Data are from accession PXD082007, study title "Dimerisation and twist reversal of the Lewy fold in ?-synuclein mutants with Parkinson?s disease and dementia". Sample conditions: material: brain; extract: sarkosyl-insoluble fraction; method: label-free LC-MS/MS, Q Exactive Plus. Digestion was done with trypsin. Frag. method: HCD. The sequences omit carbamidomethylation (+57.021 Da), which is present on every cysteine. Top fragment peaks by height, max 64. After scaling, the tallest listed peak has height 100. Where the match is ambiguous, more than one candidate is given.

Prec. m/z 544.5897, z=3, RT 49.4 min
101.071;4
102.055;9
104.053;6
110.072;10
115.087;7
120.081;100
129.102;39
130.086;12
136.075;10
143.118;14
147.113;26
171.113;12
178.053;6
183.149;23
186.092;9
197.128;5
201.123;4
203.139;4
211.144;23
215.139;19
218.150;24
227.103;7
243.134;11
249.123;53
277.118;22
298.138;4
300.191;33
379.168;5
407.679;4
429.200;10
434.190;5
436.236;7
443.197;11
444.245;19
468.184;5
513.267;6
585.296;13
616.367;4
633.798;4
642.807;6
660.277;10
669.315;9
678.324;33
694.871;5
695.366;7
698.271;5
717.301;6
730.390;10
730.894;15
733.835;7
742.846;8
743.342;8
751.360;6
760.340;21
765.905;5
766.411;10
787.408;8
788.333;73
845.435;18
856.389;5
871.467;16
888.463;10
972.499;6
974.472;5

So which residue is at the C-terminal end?
Lysine (K)

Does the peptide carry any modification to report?
Yes, it is modified: deamidation on N4.

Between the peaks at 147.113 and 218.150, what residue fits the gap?
Spacing 71.037 -> alanine (A), residue mass 71.037.

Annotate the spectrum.
y1 +K (147.113), y2 +A (218.150), y4 +PE (444.245), y8 (888.463), y9(2+) +H (513.267), y11(2+) +GS (585.296), y12(2+) +N(+0.98) (642.807), y13(2+) +A (678.324), y14(2+) +E (742.846), b2 +FE (277.118), y1-H2O (129.102), y1-NH3 (130.086), y2-NH3 (201.123), y12-H2O(2+) (633.798), y13-H2O(2+) (669.315), y14-H2O(2+) (733.835), a2 (249.123), internal IT-H2O (197.128), internal IT (215.139), internal PE (227.103), internal EI (243.134), internal PEA (298.138), immonium E (102.055), immonium H (110.072), immonium F (120.081), y14(2+) 13C (743.342)

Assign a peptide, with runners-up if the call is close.
FEAN(+0.98)GSHTEITPEAK (confident, 98%)

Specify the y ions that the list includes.
y1, y2, y4, y8, y9, y11, y12, y13 and y14.

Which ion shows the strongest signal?
Ion immonium F is the peak at m/z 120.081: the immonium ion of phenylalanine.

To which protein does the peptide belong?
Ankyrin-3 (ANK3, Q12955), residues 4248 to 4262.

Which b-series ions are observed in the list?
b2.